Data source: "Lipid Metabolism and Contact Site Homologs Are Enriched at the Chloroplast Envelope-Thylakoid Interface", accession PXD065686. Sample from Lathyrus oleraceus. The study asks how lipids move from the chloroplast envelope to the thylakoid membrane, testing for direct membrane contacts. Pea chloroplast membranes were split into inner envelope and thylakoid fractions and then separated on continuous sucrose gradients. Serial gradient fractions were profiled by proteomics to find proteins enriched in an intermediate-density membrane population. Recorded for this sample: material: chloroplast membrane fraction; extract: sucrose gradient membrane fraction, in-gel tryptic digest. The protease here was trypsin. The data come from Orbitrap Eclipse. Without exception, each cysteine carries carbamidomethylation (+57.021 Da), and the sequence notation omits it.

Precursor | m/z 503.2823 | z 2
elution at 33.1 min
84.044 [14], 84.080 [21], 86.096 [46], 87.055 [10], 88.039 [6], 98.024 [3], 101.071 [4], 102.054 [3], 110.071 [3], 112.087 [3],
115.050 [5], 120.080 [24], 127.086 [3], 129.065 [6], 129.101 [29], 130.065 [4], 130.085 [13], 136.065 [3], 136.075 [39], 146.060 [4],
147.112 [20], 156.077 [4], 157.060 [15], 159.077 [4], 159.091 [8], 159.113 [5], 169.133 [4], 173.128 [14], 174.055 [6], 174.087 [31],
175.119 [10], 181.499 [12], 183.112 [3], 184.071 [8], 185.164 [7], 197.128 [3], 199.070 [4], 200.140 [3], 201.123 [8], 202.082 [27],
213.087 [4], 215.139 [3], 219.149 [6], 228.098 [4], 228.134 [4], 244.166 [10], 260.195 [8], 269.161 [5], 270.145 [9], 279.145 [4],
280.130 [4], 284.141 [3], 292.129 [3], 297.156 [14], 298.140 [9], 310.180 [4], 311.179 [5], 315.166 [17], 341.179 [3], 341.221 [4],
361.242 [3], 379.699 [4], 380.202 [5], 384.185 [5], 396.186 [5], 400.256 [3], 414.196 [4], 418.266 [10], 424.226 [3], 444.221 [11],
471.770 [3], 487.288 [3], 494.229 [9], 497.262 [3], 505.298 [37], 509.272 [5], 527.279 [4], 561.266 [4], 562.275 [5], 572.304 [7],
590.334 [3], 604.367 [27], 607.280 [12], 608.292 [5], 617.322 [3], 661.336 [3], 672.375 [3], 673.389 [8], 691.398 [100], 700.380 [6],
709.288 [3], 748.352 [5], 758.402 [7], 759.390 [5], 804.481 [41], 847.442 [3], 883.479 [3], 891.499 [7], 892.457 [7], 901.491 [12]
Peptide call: NSLSVSGTLK
Reliability: 99%
Also possible: none close
Modifications: none
Calculated mass: 1004.5502 Da
Backbone bonds with an ion: 8 of 9
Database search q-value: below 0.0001
Species: Pisum sativum
Observed mass: 1004.550 Da
Residues whose order the peaks leave open: N1-S2
Peak identities:
84.080,imm K-NH3
86.096,imm L/I
87.055,a1+
129.101,y1-H2O+
130.085,y1-NH3+
147.112,y1+
159.077,internal-GT
173.128,internal-SL-CO
174.087,a2+
183.112,internal-SL-H2O
184.071,b2-H2O+
197.128,internal-TL-H2O
201.123,internal-SL
202.082,b2+
215.139,internal-TL
260.195,y2+
297.156,b3-H2O+
298.140,b3-NH3+
315.166,b3+
361.242,y3+
384.185,b4-H2O+
400.256,y4-H2O+
418.266,y4+
487.288,y5-H2O+
505.298,y5+
604.367,y6+
673.389,y7-H2O+
691.398,y7+
804.481,y8+